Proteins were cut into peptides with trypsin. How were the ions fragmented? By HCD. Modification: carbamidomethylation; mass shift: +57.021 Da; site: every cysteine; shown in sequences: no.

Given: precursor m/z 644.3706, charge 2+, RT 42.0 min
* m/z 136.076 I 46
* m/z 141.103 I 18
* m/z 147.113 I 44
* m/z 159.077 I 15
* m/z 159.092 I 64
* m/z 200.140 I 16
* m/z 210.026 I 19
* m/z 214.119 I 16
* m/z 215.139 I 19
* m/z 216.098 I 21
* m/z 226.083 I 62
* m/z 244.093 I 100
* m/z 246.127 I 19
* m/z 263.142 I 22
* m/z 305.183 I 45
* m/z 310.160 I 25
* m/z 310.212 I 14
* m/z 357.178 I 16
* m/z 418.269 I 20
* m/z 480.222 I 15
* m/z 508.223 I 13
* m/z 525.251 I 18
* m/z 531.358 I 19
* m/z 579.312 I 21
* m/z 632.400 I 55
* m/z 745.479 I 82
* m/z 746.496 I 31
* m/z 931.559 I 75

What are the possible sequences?
ENIWLTLISAK
Conf.: very high, 99%

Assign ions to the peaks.
- y1, 147.113
- int. SA, 159.077
- imm(W), 159.092
- y2-H2O, 200.140
- int. LT, 215.139
- a2, 216.098
- b2-H2O, 226.083
- b2, 244.093
- y3, 305.183
- b3, 357.178
- y4, 418.269
- b4-H2O, 525.251
- y5, 531.358
- y6, 632.400
- y7, 745.479
- y8, 931.559

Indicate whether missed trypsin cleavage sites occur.
No.